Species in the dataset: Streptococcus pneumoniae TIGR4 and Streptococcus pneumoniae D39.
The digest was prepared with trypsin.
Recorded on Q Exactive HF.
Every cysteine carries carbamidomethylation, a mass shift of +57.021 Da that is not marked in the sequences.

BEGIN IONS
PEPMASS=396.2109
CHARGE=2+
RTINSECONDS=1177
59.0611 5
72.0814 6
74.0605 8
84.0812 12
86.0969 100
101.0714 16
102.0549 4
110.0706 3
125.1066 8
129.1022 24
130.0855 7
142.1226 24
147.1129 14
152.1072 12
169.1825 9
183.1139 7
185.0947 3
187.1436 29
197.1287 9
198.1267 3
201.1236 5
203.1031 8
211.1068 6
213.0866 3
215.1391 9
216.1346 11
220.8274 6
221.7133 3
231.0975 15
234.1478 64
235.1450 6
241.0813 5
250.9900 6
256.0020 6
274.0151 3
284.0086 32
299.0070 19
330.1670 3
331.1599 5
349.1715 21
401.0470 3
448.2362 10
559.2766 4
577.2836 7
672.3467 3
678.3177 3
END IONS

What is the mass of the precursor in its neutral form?
790.407 Da, where the mass equals 2 times (m/z − 1.00728).

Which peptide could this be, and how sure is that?
LTEVDSK
Probability correct: 0.99

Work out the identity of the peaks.
imm(V)	72.0814
imm(T)	74.0605
imm(K-NH3)	84.0812
imm(L/I)	86.0969
imm(E)	102.0549
y1-H2O+	129.1022
y1-NH3+	130.0855
y1+	147.1129
a2+	187.1436
b2-H2O+	197.1287
int TE-CO	203.1031
int TE-H2O	213.0866
b2+	215.1391
y2-H2O+	216.1346
int TE	231.0975
y2+	234.1478
int TEV	330.1670
y3-H2O+	331.1599
y3+	349.1715
y4+	448.2362
y5-H2O+	559.2766
y5+	577.2836

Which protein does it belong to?
Pneumococcal surface protein A (pspA, A0A0H2UMZ8, Streptococcus pneumoniae), residues 130 to 136.

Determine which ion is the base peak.
The ion at m/z 86.0969 is imm(L/I), corresponding to the immonium ion of leucine or isoleucine.

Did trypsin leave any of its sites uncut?
No.

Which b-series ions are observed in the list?
b2.